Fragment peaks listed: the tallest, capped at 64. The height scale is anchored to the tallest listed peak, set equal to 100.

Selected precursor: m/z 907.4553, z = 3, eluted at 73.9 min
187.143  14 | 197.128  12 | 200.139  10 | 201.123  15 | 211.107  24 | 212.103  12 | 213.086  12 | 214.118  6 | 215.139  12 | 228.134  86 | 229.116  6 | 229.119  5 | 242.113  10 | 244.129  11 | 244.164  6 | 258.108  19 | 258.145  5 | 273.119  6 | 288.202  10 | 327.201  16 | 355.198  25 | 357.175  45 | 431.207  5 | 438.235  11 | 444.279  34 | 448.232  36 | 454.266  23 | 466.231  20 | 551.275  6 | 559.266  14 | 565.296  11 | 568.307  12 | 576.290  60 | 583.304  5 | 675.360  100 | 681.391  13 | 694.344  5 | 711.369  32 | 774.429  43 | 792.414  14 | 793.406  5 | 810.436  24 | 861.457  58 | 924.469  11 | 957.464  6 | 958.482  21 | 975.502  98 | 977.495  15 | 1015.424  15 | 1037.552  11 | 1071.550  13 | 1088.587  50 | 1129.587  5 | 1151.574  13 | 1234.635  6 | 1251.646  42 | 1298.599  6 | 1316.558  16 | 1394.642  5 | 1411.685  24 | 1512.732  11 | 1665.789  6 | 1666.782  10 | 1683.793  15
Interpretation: VQEPSGLVNLGNTC[Carbamidomethyl]YLNSVVQC[Carbamidomethyl]LR
ID confidence: 99%
PTMs: carbamidomethylation on C14 and carbamidomethylation on C22 | Calculated mass: 2719.3422 Da | Precursor error: +0.7 ppm | Share of listed intensity explained: 79% | Backbone bonds with an ion: 17 of 23 | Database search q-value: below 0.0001 | From protein: ubiquitinyl hydrolase 1 (PTTT1_LOCUS21965, A0A8J9S6J5) | Residues: 113-136 | Protein's organism: Phaeodactylum tricornutum | Measured neutral mass: 2719.344 Da
Assignments: 200.139: a2; 211.107: b2-NH3; 214.118: internal-VN; 228.134: b2; 242.113: internal-PSG; 258.108: internal-QE; 258.145: internal-SGL; 273.119: internal-GNT; 288.202: y2; 327.201: internal-LVN; 355.198: internal-PSGL; 357.175: b3; 431.207: y3-NH3; 448.232: y3; 454.266: internal-PSGLV; 559.266: y4-NH3; 568.307: internal-PSGLVN; 576.290: y4; 675.360: y5; 694.344: b7-NH3; 711.369: b7; 774.429: y6; 792.414: b8-H2O; 793.406: b8-NH3; 810.436: b8; 861.457: y7; 924.469: b9; 958.482: y8-NH3; 975.502: y8; 1037.552: b10; 1071.550: y9-NH3; 1088.587: y9; 1234.635: y10-NH3; 1251.646: y10; 1394.642: y11-NH3; 1411.685: y11; 1512.732: y12; 1665.789: y14-H2O; 1666.782: y14-NH3; 1683.793: y14

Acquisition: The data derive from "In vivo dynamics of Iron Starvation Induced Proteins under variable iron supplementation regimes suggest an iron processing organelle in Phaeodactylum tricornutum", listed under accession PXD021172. Species sampled: Phaeodactylum tricornutum. The sample: material: cells. Proteolysis: trypsin. MS/MS acquired on Q Exactive Plus.